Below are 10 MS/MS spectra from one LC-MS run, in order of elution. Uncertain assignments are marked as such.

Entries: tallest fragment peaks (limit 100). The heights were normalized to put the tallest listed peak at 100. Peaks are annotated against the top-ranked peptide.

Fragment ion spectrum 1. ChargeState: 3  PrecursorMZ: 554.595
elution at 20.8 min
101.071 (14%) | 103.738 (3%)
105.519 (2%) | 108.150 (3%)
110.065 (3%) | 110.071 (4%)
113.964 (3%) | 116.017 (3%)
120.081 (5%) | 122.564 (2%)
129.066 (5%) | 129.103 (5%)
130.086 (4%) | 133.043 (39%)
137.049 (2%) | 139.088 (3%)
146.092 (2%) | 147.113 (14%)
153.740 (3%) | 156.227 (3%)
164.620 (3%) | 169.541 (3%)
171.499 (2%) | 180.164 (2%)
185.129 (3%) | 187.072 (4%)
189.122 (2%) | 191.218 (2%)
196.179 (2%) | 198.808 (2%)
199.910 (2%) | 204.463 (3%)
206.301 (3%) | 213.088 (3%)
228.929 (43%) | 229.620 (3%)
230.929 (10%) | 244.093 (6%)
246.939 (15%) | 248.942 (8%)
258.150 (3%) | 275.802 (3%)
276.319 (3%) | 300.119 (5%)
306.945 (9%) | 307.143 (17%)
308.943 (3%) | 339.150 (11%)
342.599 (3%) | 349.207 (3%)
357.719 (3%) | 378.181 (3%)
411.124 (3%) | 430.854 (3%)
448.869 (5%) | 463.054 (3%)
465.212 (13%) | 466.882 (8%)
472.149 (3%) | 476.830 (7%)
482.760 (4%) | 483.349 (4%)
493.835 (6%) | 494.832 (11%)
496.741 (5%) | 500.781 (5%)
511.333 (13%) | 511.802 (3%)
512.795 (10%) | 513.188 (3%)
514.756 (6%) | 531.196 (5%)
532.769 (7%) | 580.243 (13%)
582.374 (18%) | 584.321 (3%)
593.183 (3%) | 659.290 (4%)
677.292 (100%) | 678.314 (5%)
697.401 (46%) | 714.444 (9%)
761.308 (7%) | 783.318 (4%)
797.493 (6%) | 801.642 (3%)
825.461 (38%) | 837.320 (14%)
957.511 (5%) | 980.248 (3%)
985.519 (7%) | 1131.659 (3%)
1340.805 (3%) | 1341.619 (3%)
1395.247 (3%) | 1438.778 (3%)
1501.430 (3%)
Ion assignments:
101.07: immonium Q
129.10: y1-H2O
130.09: y1-NH3
133.04: immonium C(cam)
147.11: y1
185.13: b2
187.07: AD internal
213.09: PD internal
244.09: DQ internal
300.12: PDS internal
307.14: y2
339.15: y6^2
349.21: b7^2
378.18: y3
465.21: y4
511.33: b5
532.77: b10-H2O^2
580.24: y5
582.37: b6
659.29: y6-H2O
677.29: y6
678.31: b13^2
697.40: b7
825.46: b8
837.32: y7
Candidates, best first: {"LARAVADQC[+57.0215]PDSAC[+57.0215]K": 0.99}
Monoisotopic mass: 1660.7661 Da
Bonds covered: 11 of 14
Species: Homo sapiens
Precursor neutral mass: 1660.763 Da

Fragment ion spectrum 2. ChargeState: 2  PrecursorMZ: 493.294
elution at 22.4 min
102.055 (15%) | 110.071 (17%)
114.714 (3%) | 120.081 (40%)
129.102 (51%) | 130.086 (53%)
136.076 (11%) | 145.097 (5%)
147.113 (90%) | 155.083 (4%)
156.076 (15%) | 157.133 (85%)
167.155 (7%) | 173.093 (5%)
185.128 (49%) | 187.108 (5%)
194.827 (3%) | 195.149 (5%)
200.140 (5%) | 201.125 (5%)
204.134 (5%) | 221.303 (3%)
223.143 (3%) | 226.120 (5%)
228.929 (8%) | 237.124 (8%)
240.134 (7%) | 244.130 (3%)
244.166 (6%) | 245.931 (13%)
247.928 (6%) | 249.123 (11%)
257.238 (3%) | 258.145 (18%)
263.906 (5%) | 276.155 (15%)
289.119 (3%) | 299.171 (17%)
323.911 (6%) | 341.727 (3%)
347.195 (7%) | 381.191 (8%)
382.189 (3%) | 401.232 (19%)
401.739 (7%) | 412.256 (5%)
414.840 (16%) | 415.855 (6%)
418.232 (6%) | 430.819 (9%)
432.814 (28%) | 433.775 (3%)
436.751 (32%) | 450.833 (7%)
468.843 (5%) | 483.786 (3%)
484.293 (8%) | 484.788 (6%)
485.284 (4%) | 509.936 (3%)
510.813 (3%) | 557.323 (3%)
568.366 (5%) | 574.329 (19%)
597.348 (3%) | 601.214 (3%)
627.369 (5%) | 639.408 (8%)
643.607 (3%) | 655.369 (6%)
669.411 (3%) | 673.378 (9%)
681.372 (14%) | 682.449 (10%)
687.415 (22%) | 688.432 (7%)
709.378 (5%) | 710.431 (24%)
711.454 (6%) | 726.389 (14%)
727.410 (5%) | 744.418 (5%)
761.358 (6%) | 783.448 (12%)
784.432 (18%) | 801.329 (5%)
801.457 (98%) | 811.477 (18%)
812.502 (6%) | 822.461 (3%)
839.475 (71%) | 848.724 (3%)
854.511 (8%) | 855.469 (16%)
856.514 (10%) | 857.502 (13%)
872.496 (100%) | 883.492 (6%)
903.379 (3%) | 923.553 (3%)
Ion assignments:
102.06: immonium E
129.10: y1-H2O
130.09: y1-NH3
147.11: y1
157.13: a2
185.13: b2
258.15: y2-H2O
276.16: y2
299.17: b3
347.20: y3
401.23: y7^2
412.26: b4
418.23: y4
436.75: y8^2
484.29: p-H2O^2
574.33: y5
669.41: y6-H2O
687.42: y6
710.43: b7
783.45: y7-H2O
784.43: y7-NH3
801.46: y7
811.48: a8
839.48: b8
855.47: y8-NH3
872.50: y8
Candidates, best first: {"LANIRAAEK": 0.99}
Monoisotopic mass: 984.5716 Da
Bonds covered: 8 of 8
Precursor neutral mass: 984.573 Da

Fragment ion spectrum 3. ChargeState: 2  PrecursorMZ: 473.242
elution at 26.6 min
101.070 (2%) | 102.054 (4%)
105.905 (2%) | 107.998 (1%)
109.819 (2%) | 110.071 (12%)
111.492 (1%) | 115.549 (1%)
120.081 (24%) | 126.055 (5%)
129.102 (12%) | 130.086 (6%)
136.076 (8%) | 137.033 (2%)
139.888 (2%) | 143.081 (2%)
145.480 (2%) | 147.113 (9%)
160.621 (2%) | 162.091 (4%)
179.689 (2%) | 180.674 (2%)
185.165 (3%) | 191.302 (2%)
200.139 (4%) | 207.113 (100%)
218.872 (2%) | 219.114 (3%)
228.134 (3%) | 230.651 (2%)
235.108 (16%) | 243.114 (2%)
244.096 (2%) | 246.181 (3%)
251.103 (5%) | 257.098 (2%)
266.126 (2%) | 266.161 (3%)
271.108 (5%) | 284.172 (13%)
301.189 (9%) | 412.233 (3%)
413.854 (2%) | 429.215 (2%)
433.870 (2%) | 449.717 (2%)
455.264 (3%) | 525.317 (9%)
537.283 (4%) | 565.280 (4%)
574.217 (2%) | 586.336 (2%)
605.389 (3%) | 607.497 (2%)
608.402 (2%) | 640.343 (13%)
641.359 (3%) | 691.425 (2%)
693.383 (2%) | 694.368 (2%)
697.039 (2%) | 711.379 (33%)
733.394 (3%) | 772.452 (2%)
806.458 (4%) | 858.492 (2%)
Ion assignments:
101.07: immonium Q
110.07: immonium H
120.08: immonium F
129.10: y1-H2O
130.09: y1-NH3
147.11: y1
207.11: a2
219.11: FA internal
235.11: b2
266.13: QH internal
266.16: y2-H2O
284.17: y2
412.23: y3
525.32: y4
640.34: y5
711.38: y6
Candidates, best first: {"SFADLQHK": 0.99}
Monoisotopic mass: 944.4716 Da
Bonds covered: 6 of 7
Species: Homo sapiens
Precursor neutral mass: 944.469 Da

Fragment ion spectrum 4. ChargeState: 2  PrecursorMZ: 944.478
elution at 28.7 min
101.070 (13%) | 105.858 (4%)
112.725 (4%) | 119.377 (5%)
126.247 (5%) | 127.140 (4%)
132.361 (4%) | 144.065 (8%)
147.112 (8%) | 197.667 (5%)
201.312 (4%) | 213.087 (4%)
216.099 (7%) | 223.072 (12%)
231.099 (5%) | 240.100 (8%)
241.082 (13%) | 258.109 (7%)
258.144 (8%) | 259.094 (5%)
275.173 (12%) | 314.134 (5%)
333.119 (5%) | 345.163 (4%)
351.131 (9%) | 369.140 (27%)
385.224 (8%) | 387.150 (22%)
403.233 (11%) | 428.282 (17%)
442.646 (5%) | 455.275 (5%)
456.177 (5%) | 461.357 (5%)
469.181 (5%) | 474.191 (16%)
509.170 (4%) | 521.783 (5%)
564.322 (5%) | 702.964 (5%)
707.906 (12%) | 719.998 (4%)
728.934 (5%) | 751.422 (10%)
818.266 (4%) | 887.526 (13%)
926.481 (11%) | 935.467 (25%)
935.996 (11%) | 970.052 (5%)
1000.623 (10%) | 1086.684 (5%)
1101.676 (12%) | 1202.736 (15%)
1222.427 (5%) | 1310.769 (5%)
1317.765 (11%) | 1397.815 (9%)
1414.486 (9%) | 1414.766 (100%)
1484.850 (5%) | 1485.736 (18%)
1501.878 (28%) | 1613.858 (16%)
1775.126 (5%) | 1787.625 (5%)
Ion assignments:
101.07: immonium Q
144.07: a1
147.11: y1
213.09: PD internal
216.10: SQ internal
231.10: a2
241.08: b2-H2O
258.14: y2-NH3
259.09: b2
275.17: y2
314.13: PDT internal
369.14: b3-H2O
385.22: y3-H2O
387.15: b3
403.23: y3
456.18: b4-H2O
474.19: b4
751.42: y13^2
887.53: y7
935.47: p-H2O^2
1414.77: y12
1485.74: b13
Candidates, best first: {"[+42.0106]-ESQSPDTTIQRTVQQK": 0.90}
Monoisotopic mass: 1886.9334 Da
Bonds covered: 7 of 15
Species: Homo sapiens
Precursor neutral mass: 1886.941 Da

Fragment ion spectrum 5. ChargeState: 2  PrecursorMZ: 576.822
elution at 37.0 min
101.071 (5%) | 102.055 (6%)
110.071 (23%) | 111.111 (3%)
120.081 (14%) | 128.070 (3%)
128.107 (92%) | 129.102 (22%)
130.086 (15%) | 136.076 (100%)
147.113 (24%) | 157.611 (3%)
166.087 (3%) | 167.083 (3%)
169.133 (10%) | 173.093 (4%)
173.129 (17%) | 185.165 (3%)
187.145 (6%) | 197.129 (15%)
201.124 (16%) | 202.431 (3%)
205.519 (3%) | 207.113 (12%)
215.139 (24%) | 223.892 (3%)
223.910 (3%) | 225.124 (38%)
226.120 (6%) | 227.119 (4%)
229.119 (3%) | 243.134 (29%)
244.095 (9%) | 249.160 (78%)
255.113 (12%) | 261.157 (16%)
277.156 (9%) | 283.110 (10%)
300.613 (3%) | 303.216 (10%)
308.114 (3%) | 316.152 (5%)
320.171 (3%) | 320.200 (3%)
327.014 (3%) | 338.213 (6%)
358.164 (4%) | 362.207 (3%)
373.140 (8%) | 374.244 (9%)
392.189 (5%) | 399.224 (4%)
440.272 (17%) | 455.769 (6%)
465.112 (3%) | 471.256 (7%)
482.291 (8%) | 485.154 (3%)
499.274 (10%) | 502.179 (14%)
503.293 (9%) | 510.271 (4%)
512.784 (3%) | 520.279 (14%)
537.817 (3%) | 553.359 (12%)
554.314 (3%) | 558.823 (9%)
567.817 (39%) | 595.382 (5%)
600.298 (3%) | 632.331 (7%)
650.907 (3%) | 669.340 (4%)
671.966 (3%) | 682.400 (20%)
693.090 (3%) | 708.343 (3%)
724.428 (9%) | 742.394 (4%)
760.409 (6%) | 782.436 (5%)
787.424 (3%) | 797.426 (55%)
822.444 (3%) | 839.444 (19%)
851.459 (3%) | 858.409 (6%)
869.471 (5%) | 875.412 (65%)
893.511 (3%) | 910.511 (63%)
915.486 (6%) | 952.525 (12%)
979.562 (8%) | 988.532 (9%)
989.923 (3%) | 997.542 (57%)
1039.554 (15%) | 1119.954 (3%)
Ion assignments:
102.06: immonium E
110.07: immonium H
128.11: a1
129.10: y1-H2O
130.09: y1-NH3
147.11: y1
173.13: SL-CO internal
201.12: SL internal
215.14: a2
225.12: b2-H2O
229.12: LD internal
243.13: b2
303.22: y2
316.15: SLD internal
358.16: LDE internal
440.27: y3
499.27: y8^2
553.36: y4
567.82: p-H2O^2
682.40: y5
797.43: y6
910.51: y7
988.53: b8-H2O
997.54: y8
Candidates, best first: {"[+42.0106]-LSLDELHRK": 0.99}
Monoisotopic mass: 1151.6299 Da
Bonds covered: 8 of 8
Species: Homo sapiens
Precursor neutral mass: 1151.629 Da

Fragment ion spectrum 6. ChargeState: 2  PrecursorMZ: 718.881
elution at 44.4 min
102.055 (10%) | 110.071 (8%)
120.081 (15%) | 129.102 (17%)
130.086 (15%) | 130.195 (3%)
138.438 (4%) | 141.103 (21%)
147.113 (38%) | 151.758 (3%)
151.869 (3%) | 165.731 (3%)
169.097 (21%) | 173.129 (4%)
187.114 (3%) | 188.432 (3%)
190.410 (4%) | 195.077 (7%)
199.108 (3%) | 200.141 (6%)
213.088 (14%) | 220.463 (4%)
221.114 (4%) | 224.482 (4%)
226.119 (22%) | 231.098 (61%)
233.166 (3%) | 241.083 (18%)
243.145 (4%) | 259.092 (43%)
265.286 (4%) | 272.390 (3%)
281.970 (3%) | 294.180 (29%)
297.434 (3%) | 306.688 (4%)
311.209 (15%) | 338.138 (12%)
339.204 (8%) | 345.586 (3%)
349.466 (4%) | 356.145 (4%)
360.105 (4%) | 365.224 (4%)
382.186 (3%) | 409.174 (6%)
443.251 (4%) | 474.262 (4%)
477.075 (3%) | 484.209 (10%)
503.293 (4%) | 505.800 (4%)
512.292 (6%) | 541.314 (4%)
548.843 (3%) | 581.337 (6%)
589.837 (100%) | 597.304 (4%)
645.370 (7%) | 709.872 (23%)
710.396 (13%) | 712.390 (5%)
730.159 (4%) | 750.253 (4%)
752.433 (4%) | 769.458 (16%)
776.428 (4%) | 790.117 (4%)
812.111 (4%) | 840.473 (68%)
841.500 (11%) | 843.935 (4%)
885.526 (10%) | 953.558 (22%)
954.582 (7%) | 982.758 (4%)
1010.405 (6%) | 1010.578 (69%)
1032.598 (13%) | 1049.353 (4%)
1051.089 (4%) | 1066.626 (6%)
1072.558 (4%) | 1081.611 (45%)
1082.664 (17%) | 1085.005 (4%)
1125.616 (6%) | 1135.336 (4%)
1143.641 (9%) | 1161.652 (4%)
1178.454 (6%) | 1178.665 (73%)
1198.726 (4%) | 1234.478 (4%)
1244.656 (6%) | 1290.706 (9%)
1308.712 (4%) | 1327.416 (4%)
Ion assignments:
102.06: a1
120.08: immonium F
129.10: y1-H2O
130.09: y1-NH3
141.10: PA-CO internal
147.11: y1
169.10: PA internal
226.12: PAG internal
231.10: a2
241.08: b2-H2O
259.09: b2
294.18: y2
338.14: b3-H2O
339.20: PAGL internal
356.15: b3
365.22: y3
409.17: b4-H2O
484.21: b5
505.80: y9^2
512.29: y4
541.31: y10^2
589.84: y11^2
709.87: p-H2O^2
840.47: y7
953.56: y8
1010.58: y9
1072.56: b10
1081.61: y10
1161.65: y11-NH3
1178.67: y11
1290.71: y12-NH3
Candidates, best first: {"EEPAGLATRFAFK": 0.99}
Monoisotopic mass: 1435.7460 Da
Bonds covered: 9 of 12
Species: Homo sapiens
Precursor neutral mass: 1435.747 Da

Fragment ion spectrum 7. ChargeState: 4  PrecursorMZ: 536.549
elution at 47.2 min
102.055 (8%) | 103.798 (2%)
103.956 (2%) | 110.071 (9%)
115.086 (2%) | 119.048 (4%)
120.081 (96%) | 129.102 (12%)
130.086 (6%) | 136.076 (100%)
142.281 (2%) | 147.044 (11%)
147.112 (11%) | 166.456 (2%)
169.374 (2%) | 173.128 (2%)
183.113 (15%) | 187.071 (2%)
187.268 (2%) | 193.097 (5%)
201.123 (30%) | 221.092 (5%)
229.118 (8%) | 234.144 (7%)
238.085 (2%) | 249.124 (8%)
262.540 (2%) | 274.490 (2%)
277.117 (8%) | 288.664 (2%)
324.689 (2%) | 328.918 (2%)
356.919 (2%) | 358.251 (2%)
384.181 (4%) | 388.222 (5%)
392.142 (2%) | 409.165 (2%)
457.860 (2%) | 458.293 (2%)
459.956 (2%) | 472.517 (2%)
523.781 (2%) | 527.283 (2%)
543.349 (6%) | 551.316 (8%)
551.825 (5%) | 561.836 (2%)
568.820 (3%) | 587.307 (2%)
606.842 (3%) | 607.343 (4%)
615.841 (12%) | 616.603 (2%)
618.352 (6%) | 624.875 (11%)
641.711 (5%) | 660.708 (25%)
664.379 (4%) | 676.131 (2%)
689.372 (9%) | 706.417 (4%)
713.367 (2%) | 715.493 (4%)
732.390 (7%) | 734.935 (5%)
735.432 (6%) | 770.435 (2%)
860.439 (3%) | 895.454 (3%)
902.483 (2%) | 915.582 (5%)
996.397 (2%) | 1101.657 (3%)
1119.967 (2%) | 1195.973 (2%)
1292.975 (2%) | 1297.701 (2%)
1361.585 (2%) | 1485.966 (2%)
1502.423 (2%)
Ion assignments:
102.06: immonium E
129.10: y1-H2O
130.09: y1-NH3
136.08: immonium Y
147.11: y1
193.10: a2
221.09: b2
543.35: y9^2
587.31: b5-NH3
624.88: y10^2
641.71: y16^3
660.71: y17^3
706.42: y11^2
732.39: b7
734.94: y12^2
735.43: y12^2 iso1
770.44: y13^2
895.45: b8
Candidates, best first: {"YGIRNAGYYALRSLRIEK": 0.90}
Monoisotopic mass: 2142.1698 Da
Bonds covered: 8 of 17
Species: Homo sapiens
Precursor neutral mass: 2142.167 Da

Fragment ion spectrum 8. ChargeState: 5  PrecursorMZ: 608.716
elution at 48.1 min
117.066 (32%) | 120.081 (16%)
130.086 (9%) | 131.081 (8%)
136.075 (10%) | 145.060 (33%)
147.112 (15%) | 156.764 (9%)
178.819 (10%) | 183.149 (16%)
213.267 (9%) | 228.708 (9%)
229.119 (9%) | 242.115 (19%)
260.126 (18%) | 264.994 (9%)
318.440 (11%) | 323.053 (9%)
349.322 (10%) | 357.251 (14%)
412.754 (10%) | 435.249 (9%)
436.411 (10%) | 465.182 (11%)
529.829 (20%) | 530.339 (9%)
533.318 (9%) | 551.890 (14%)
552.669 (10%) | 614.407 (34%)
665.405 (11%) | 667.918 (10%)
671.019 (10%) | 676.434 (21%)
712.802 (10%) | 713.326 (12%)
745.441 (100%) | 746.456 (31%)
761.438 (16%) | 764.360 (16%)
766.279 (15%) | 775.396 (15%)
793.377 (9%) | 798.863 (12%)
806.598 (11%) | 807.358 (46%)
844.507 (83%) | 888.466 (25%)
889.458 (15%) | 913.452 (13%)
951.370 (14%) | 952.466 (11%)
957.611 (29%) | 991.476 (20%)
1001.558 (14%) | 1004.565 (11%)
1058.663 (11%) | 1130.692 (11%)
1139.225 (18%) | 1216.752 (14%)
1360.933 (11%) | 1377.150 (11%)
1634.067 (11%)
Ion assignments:
117.07: a2
120.08: immonium F
130.09: y1-NH3
136.08: immonium Y
145.06: b2
147.11: y1
242.12: SAT-H2O internal
260.13: SAT internal
357.25: y3
529.83: y9^2
614.41: y5
665.41: y12^2
745.44: y6
807.36: b14^2
844.51: y7
991.48: b18^2
Candidates, best first: {"SGNEGREFYMRQTGPISATLVMTRPIK": 0.90}
Monoisotopic mass: 3038.5430 Da
Bonds covered: 9 of 26
Species: Homo sapiens
Precursor neutral mass: 3038.544 Da

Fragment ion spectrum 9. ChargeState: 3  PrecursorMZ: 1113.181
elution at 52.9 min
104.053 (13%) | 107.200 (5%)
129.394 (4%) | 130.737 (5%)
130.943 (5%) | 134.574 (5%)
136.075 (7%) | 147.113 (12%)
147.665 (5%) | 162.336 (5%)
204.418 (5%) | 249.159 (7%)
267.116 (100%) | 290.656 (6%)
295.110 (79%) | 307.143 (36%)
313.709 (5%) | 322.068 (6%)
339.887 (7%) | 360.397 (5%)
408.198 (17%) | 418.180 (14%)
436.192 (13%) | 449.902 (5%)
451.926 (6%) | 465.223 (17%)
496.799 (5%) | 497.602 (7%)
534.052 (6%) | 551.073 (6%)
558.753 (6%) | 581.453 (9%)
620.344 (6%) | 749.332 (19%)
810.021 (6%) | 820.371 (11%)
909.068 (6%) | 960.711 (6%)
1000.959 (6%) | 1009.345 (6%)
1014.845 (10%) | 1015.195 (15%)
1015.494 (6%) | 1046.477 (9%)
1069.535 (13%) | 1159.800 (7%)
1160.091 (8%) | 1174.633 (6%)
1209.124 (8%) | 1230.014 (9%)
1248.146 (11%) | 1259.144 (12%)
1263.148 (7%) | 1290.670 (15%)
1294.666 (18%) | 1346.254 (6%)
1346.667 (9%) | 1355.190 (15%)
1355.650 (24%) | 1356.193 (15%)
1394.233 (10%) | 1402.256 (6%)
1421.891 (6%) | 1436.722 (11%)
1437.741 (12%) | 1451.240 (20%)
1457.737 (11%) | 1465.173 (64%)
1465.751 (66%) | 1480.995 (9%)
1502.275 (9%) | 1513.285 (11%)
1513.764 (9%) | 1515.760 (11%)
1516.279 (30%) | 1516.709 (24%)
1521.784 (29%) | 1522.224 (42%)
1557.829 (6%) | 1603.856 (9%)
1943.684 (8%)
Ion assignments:
104.05: immonium M
136.08: immonium Y
147.11: y1
267.12: a2
295.11: b2
307.14: y2
408.20: b3
418.18: y3-H2O
436.19: y3
465.22: b4
749.33: y6
820.37: y7
1355.65: y23^2
1522.22: y26^2
Candidates, best first: {"MYLGYEYVTAIRN[+0.9840]LREGTC[+57.0215]PEAPTDEC[+57.0215]K": 0.55, "MYLGYEYVTAIRNLREGTC[+57.0215]PEAPTDEC[+57.0215]K selected as M+1": 0.35}
Deamidation and a 13C precursor both add about 1 Da.
Species: Homo sapiens
Precursor neutral mass: 3336.521 Da

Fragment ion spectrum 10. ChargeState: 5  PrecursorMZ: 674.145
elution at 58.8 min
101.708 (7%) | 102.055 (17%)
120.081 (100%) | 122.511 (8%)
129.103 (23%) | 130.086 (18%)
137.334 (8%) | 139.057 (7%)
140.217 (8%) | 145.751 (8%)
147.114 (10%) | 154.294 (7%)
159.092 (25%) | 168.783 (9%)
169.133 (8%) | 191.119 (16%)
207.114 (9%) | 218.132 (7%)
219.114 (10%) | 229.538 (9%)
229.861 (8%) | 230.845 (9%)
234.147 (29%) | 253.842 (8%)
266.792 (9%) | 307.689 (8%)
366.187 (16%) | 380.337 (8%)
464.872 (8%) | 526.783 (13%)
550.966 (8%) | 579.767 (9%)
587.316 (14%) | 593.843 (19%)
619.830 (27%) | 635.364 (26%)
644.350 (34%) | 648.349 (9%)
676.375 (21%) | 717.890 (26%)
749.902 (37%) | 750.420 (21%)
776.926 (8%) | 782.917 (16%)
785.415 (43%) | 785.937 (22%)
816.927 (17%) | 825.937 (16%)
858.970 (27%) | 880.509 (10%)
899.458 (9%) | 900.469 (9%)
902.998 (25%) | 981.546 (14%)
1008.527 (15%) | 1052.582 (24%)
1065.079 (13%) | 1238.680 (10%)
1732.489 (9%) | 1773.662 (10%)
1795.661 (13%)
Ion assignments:
102.06: immonium E
120.08: immonium F
129.10: y1-H2O
130.09: y1-NH3
147.11: y1
159.09: immonium W
234.15: y2
526.78: y11^2
593.84: b11^2
619.83: y12^2
635.36: b12-H2O^2
644.35: b12^2
676.38: y13^2
717.89: b13^2
749.90: y14^2
785.42: y15^2
816.93: b15-H2O^2
858.97: y16^2
899.46: b16^2
Candidates, best first: {"ISRDRLSASSLTM[+15.9949]ESFAFLWAGGRASYGVSK": 0.60}
Precursor neutral mass: 3365.689 Da

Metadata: The sample analysed here came from Homo sapiens. Protein digestion was performed with trypsin. How were the ions fragmented? By HCD.